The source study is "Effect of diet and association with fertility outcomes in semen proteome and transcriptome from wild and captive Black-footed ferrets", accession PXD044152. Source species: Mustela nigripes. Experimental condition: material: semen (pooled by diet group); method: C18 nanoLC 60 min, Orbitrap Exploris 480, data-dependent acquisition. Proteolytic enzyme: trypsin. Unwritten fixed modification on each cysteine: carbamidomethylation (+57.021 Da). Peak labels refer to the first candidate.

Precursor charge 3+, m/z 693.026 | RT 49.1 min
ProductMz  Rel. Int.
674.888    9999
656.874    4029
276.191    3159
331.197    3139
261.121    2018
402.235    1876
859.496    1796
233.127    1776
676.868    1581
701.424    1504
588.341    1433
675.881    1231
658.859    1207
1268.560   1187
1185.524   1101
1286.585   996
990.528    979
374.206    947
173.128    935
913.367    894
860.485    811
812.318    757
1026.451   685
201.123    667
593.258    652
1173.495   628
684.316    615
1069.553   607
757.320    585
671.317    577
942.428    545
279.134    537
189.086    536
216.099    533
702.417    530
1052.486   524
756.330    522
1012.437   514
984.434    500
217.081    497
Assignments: 331.197 y3 +PSK; 402.235 y4 +A; 588.341 y6 +SV; 701.424 y7 +L; 859.496 y9 +SA; 990.528 y10 +M; 217.081 b2 +DT; 756.330 b7-H2O; 757.320 b7-NH3; 189.086 a2
Best hit: DTWNSGIITVMSALSVAPSK
How sure: very likely, 90%
Mods: none
Matched intensity: 24%
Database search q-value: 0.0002
Neutral mass: 2076.056 Da
Order taken from the database: D1-T2, W3-V10, S12-A13, S15-V16, P18-K20